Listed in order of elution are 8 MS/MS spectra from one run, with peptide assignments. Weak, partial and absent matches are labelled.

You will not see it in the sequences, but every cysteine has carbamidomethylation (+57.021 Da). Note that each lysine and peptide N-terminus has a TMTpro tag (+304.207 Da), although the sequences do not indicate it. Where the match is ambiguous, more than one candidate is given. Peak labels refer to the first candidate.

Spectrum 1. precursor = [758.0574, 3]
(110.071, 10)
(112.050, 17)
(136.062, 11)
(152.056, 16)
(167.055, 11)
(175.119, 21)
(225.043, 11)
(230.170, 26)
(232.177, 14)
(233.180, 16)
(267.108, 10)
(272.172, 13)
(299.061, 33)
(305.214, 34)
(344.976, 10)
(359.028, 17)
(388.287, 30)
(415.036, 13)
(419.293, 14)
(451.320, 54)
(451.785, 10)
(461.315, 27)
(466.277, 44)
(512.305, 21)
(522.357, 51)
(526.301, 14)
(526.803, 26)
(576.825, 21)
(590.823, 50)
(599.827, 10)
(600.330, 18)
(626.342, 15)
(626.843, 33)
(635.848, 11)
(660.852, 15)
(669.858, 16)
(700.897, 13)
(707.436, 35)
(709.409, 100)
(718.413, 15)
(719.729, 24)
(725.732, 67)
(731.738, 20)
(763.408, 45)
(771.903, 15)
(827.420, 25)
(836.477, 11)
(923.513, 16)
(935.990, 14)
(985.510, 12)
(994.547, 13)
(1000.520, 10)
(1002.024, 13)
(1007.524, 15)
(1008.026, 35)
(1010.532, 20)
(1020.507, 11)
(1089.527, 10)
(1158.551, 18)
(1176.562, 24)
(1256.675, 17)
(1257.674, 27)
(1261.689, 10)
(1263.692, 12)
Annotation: 451.320 (y1 +K) | 522.357 (y2 +A) | 707.436 (y4 +GQ) | 836.477 (y5 +E) | 923.513 (y6 +S) | 994.547 (y7 +A) | 461.315 (b1 +R) | 526.301 (b7-H3PO4++) | 590.823 (b8-H3PO4++) | 626.342 (b9-H3PO4++) | 669.858 (b10-H3PO4++) | 110.071 (imm H) | 305.214 (intact tag)
Likeliest peptide: RPLSSS(ph)HEASEGQAK
Probability: 0.40
Competing matches: RPLSS(ph)SHEASEGQAK 0.35; RPLS(ph)SSHEASEGQAK 0.20

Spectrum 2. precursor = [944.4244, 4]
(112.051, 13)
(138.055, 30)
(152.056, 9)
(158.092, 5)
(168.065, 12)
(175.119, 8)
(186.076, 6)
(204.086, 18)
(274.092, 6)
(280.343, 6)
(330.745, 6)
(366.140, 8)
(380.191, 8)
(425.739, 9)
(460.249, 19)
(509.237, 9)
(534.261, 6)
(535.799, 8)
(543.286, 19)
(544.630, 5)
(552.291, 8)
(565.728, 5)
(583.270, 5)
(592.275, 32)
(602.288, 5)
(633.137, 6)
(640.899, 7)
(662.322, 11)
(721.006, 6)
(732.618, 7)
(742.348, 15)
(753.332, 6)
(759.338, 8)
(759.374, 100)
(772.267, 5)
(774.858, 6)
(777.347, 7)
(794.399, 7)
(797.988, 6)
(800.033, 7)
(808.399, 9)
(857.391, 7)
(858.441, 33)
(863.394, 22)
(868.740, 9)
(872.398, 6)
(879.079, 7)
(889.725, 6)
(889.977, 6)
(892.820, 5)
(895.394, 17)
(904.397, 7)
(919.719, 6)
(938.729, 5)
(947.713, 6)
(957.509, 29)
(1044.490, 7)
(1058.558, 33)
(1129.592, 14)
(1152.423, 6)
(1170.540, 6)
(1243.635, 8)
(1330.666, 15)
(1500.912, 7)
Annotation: 175.119 (y1 +R) | 534.261 (y5) | 662.322 (y6 +Q) | 759.374 (y7 +P) | 380.191 (y7++) | 858.441 (y8 +V) | 957.509 (y9 +V) | 1058.558 (y10 +T) | 1129.592 (y11 +A) | 1243.635 (y12 +N) | 1330.666 (y13 +S) | 1170.540 (y23++) | 425.739 (b5++) | 509.237 (b6++ +S(ph)) | 158.092 (y1-NH3) | 742.348 (y7-NH3) | 460.249 (b6-H3PO4++) | 592.275 (b8-H3PO4++) | 774.858 (b12-H3PO4++)
Likeliest peptide: SSSQRS(ph)PS(ph)PGPNHTSNSSNASNATVVPQNSSAR
Probability: 0.70
Competing matches: S(ph)SSQRSPS(ph)PGPNHTSNSSNASNATVVPQNSSAR 0.10

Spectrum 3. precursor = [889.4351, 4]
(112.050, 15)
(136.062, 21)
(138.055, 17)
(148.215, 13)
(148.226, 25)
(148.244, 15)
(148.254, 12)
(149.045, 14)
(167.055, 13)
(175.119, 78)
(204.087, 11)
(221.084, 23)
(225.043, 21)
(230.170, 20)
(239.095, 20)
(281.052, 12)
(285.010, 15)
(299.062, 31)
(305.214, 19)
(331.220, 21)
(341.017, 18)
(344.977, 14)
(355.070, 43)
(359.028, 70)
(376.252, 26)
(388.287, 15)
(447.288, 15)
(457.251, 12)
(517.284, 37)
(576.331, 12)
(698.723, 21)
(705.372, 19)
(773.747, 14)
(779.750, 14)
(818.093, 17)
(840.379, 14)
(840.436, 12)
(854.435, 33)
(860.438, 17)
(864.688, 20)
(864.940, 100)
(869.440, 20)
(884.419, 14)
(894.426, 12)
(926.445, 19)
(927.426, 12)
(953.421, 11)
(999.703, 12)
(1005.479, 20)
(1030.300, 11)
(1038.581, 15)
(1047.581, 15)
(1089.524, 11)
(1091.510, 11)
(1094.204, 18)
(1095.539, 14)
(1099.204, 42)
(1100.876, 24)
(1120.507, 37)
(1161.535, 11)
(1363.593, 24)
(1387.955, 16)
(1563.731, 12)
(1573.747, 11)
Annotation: 175.119 (y1 +R) | 331.220 (y2 +R) | 517.284 (y4 +GE) | 376.252 (b1 +A) | 447.288 (b2 +A) | 576.331 (b3 +E) | 705.372 (b4 +E) | 1005.479 (b7 +QGD) | 1120.507 (b8 +D) | 1363.593 (b10 +QD) | 926.445 (y9-H2O) | 927.426 (y9-NH3) | 1047.581 (y14-H3PO4++) | 864.940 (parent-H3PO4++++) | 305.214 (intact tag)
Likeliest peptide: AAEEQGDDQDSEKS(ph)KPAGSDGERR
Probability: 0.35
Competing matches: AAEEQGDDQDS(ph)EKSKPAGSDGERR 0.35; AAEEQGDDQDSEKSKPAGS(ph)DGERR 0.20

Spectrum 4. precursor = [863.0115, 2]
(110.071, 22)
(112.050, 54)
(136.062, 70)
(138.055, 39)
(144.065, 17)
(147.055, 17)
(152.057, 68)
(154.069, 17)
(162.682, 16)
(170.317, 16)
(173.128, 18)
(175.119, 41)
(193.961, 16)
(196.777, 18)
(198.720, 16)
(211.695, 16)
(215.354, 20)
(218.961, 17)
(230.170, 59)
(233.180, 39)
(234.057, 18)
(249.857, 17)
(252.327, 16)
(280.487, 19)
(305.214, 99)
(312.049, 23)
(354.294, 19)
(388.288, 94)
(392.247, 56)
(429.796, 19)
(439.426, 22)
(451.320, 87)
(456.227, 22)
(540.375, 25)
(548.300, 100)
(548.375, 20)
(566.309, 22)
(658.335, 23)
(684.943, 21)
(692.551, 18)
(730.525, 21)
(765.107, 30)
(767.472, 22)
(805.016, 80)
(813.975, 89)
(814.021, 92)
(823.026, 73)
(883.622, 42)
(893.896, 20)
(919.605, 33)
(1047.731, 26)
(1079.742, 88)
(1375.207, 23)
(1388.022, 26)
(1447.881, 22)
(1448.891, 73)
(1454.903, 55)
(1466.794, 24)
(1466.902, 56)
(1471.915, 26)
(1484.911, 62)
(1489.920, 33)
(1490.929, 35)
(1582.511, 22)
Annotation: 451.320 (y1 +K) | 883.622 (y2 +K) | 1079.742 (y4 +PV) | 540.375 (y4++) | 392.247 (b1 +S) | 548.300 (b3-H3PO4) | 814.021 (parent-H3PO4++) | 305.214 (intact tag)
Likeliest peptide: SSS(ph)PVKK
Probability: 0.90
Competing matches: SS(ph)SPVKK 0.05
Elemental formula: C55[13C]21H133N12[15N]6O23P
Cleavages seen: 4 of 6

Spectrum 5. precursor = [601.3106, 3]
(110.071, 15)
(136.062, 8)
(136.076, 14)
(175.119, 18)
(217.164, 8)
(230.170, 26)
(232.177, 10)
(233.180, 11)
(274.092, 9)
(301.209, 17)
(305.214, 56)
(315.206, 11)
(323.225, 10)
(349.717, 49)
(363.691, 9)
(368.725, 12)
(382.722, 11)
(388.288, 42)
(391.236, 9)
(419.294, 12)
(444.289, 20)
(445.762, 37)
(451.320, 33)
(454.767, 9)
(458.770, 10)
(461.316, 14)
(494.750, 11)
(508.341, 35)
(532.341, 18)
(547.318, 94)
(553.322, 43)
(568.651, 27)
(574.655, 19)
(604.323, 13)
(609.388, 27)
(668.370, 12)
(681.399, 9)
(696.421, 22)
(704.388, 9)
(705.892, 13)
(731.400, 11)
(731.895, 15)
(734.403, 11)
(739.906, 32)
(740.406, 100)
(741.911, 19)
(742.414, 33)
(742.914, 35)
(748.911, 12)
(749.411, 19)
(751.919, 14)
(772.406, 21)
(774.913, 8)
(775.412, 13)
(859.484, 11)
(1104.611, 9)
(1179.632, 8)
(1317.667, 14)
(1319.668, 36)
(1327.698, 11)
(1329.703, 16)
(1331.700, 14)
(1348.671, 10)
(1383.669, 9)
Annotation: 451.320 (y1 +K) | 508.341 (y2 +G) | 609.388 (y3 +T) | 696.421 (y4 +S) | 859.484 (y5 +Y) | 461.316 (b1 +R) | 315.206 (b3++ +PA) | 349.717 (b4-H3PO4++) | 568.651 (parent-H3PO4+++) | 136.076 (imm Y) | 305.214 (intact tag)
Likeliest peptide: RPAS(ph)M(ox)YSTGK
Probability: 0.99
Elemental formula: C62[13C]14H127N16[15N]4O25PS
Cleavages seen: 7 of 9

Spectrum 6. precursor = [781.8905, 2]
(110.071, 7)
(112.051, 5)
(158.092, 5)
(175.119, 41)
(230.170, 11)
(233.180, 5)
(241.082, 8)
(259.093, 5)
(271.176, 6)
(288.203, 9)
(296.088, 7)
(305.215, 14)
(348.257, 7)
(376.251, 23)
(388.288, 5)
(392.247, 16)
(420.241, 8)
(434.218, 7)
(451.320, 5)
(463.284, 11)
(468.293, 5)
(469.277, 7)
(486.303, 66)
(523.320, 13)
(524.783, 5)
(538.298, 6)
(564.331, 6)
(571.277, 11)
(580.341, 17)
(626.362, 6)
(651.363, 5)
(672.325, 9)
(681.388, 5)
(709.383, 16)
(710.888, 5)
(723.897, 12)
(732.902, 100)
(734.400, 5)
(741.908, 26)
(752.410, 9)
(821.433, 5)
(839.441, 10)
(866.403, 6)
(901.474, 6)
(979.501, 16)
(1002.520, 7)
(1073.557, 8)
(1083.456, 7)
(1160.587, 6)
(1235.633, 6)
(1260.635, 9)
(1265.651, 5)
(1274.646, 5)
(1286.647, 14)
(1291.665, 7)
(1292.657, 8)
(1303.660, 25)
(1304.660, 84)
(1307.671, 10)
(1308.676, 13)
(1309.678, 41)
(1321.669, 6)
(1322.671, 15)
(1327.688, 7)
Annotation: 175.119 (y1 +R) | 288.203 (y2 +L) | 486.303 (y4 +PT) | 392.247 (b1 +S) | 463.284 (b2 +A) | 564.331 (b3 +T) | 651.363 (b4 +S) | 752.410 (b5 +T) | 839.441 (b6 +S) | 158.092 (y1-NH3) | 271.176 (y2-NH3) | 468.293 (y4-H2O) | 469.277 (y4-NH3) | 626.362 (y6-H3PO4) | 901.474 (y9-H3PO4) | 1002.520 (y10-H3PO4) | 1073.557 (y11-H3PO4) | 734.400 (b5-H2O) | 821.433 (b6-H2O) | 979.501 (b8-H3PO4) | 732.902 (parent-H3PO4++) | 305.215 (intact tag)
Likeliest peptide: SATSTSAS(ph)PTLR
Probability: 0.99
Elemental formula: C55[13C]7H109N16[15N]2O26P
Cleavages seen: 9 of 11

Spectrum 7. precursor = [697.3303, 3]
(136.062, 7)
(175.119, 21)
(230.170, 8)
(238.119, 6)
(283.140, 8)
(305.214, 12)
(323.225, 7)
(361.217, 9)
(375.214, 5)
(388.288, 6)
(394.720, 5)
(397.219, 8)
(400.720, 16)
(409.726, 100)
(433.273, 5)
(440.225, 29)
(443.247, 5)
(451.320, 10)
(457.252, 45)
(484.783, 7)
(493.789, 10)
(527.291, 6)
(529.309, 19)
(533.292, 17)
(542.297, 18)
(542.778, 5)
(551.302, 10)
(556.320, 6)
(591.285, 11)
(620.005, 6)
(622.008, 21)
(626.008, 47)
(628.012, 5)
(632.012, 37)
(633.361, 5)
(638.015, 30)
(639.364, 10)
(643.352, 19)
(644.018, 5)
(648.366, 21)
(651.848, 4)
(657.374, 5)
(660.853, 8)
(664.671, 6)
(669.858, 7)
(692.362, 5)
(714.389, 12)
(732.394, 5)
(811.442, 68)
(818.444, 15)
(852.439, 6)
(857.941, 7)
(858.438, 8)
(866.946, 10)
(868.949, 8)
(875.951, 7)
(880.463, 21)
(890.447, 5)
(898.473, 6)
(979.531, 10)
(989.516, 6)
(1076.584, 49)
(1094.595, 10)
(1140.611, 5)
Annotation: 175.119 (y1 +R) | 457.252 (y4 +PGQ) | 556.320 (y5 +V) | 643.352 (y6 +S) | 714.389 (y7 +A) | 811.442 (y8 +P) | 375.214 (b4++) | 440.225 (y4-NH3) | 397.219 (y8-H2O++) | 880.463 (y9-H3PO4) | 979.531 (y10-H3PO4) | 1076.584 (y11-H3PO4) | 732.394 (b4-NH3) | 818.444 (b5-H3PO4) | 409.726 (b5-H3PO4++) | 591.285 (b8-H3PO4++) | 664.671 (parent-H3PO4+++) | 283.140 (PGQ internal) | 305.214 (intact tag)
Likeliest peptide: RNSSS(ph)PVS(ph)PASVPGQR
Probability: 0.98
Elemental formula: C74[13C]7H139N25[15N]2O33P2
Cleavages seen: 7 of 15

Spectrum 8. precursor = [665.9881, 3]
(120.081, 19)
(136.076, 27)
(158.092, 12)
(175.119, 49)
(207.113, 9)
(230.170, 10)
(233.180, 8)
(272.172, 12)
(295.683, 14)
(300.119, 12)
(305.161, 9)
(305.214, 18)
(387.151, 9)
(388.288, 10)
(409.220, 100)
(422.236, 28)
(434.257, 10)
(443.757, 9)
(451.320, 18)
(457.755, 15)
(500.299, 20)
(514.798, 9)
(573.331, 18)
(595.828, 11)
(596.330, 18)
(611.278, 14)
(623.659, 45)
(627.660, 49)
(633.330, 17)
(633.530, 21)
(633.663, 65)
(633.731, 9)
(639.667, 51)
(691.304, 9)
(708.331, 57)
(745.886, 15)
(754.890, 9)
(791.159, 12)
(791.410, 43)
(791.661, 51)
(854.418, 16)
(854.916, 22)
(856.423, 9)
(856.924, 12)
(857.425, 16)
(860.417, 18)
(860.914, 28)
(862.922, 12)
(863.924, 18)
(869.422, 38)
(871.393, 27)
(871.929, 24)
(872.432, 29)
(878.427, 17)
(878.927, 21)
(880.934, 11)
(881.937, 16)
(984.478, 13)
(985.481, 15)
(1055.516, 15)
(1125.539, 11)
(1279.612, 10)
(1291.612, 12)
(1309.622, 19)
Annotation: 175.119 (y1 +R) | 409.220 (y3 +SF) | 611.278 (y5 +SD) | 708.331 (y6 +P) | 871.393 (y7 +Y) | 984.478 (y8 +I) | 1055.516 (y9 +A) | 434.257 (b1 +E) | 295.683 (b2++ +R) | 158.092 (y1-NH3) | 305.161 (y2-NH3) | 691.304 (y6-NH3) | 573.331 (b2-NH3) | 422.236 (b5-H3PO4++) | 457.755 (b6-H3PO4++) | 595.828 (b8-H3PO4++) | 633.330 (parent-H3PO4+++) | 300.119 (PSD internal) | 387.151 (PSDS internal) | 120.081 (imm F) | 136.076 (imm Y) | 305.214 (intact tag) | 985.481 (y8 iso1)
Likeliest peptide: ERPSS(ph)AIYPSDSFR
Probability: 0.70
Competing matches: ERPS(ph)SAIYPSDSFR 0.30

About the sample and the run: Taxon: Homo sapiens. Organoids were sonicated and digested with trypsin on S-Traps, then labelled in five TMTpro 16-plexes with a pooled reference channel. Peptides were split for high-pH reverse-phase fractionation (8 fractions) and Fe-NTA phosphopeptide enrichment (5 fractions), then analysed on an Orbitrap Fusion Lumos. Sample details: material: cortical organoids. Protease: trypsin. Fragmentation was carried out by HCD, with Orbitrap Fusion Lumos as the instrument.